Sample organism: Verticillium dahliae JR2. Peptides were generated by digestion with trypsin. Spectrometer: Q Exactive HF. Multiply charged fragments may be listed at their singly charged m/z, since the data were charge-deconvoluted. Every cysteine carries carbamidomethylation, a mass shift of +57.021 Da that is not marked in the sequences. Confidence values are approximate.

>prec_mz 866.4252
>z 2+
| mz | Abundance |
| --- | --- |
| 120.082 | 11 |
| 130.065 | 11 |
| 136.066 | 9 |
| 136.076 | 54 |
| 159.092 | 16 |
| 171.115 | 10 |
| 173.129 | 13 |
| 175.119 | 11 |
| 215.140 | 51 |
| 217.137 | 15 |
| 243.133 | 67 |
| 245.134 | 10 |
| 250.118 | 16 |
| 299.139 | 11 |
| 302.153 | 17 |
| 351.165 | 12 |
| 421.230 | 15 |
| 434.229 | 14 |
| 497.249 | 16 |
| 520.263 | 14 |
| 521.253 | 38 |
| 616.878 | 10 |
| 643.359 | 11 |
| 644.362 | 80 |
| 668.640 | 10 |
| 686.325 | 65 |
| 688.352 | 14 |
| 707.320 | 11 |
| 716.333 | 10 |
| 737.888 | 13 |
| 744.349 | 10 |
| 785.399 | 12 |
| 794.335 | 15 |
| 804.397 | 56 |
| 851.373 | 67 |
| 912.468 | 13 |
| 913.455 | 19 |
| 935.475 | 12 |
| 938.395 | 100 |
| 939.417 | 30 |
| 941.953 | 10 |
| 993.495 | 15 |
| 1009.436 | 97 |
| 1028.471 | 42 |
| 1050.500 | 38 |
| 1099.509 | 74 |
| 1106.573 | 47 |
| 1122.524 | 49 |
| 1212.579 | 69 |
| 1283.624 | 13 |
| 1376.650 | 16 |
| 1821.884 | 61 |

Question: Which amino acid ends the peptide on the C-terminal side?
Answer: Arginine (R)

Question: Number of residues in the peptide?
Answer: Its length is 17 residues.

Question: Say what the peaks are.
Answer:
175.119  y1
686.325  y6
785.399  y7
913.455  y9
1028.471  y10
1099.509  y11
1212.579  y12
1283.624  y13
245.134  b2
302.153  b3
520.263  b5
217.137  a2
120.082  F immonium

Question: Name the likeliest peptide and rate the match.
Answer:
- MLGFAIADGAVPNNEGR, probability 0.99

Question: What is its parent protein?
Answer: Alanine--tRNA ligase (ALA1, A0A2J8DPF8), residues 306 to 322.

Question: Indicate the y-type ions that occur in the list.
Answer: y1, y6, y7, y9, y10, y11, y12 and y13.

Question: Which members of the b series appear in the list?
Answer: b2, b3 and b5.